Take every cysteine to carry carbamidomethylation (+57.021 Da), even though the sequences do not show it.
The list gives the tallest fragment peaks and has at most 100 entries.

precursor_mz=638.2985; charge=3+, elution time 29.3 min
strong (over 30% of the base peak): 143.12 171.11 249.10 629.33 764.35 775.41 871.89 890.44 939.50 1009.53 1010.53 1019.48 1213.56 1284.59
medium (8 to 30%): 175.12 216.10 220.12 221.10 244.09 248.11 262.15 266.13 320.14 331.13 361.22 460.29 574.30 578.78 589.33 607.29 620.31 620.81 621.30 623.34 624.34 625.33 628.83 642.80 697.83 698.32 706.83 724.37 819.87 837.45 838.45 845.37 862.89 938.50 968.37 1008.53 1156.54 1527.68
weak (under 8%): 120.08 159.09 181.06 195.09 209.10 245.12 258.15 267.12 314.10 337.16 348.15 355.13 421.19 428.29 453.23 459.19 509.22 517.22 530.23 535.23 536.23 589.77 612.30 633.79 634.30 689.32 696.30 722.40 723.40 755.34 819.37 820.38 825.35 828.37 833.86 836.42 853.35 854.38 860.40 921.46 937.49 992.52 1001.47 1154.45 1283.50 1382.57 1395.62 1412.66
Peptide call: AVSQDQAGHEDWEVVSR
Probability: 0.99
Close rivals: none in contention
Precursor mass error: +1.3 ppm | Share of listed intensity explained: 55% | Cleavages seen: 15 of 16 | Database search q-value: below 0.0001 | Precursor neutral mass: 1911.874 Da
Peaks accounted for: 143.12: a2 | 871.89: y15^2 | 1019.48: y8 | 1213.56: y10 | 764.35: y13^2 | 775.41: y6 | 890.44: y7 | 171.11: b2 | 1284.59: y11 | 698.32: y12-NH3^2 | 460.29: y4 | 1156.54: y9 | 216.10: SQ internal | 819.87: y14-NH3^2 | 642.80: y11^2 | 589.33: y5 | 175.12: y1 | 578.78: y9^2 | 607.29: y10^2 | 361.22: y3 | 262.15: y2 | 697.83: y12-H2O^2 | 862.89: y15-H2O^2 | 331.13: SQD internal | 266.13: AGH internal | 1527.68: y13 | 244.09: QD internal | 706.83: y12^2 | 819.37: y14-H2O^2 | 755.34: y13-H2O^2 | 1001.47: y8-H2O | 195.09: GH internal | 1412.66: y12 | 530.23: DWEV internal | 245.12: y2-NH3 | 459.19: SQDQ internal | 1395.62: y12-NH3 | 828.37: y14^2 | 159.09: Imm-W | 633.79: y11-H2O^2 | 258.15: b3

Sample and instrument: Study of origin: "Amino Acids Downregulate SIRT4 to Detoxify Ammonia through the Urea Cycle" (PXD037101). Taxon: Mus musculus. Experimental condition: material: liver; extract: carbamyl-lysine peptide immunoenrichment. Digestion protease: trypsin. Setup: Orbitrap Fusion Lumos, HCD.